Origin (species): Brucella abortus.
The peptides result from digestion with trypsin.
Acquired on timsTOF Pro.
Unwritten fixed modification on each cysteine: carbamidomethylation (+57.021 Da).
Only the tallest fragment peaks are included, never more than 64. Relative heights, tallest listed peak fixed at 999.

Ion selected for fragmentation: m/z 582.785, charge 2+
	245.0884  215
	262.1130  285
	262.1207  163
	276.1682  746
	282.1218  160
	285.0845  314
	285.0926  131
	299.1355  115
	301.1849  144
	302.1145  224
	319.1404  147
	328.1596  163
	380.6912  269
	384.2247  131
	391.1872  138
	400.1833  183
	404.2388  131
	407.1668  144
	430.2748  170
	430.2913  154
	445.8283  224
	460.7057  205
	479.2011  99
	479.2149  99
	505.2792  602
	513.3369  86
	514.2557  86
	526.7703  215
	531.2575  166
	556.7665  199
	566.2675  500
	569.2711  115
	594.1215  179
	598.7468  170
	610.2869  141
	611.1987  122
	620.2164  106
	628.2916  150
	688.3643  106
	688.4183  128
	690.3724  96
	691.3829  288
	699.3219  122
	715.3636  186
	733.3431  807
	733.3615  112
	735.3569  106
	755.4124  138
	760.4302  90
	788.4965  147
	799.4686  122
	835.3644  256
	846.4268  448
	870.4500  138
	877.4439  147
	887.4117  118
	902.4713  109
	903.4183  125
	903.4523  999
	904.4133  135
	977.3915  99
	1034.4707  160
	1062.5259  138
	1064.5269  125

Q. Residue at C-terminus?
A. Arginine, written R.

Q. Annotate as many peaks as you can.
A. y2 +TR = 276.1682; y3 +D = 391.1872; y6 +NDL = 733.3431; y7 +L = 846.4268; y8 +G = 903.4523; b2 +NF = 262.1207; b3 +G = 319.1404; b2-NH3 = 245.0884; b3-NH3 = 302.1145; internal-GLND = 400.1833

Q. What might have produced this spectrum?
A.
1) NFGLNDLDTR	very high, 99%

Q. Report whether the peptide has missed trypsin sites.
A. None were missed.

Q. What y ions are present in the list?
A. y2, y3, y6, y7 and y8.

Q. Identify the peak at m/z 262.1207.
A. m/z 262.1207 = b2; the first 2 residues (NF), charge 1+.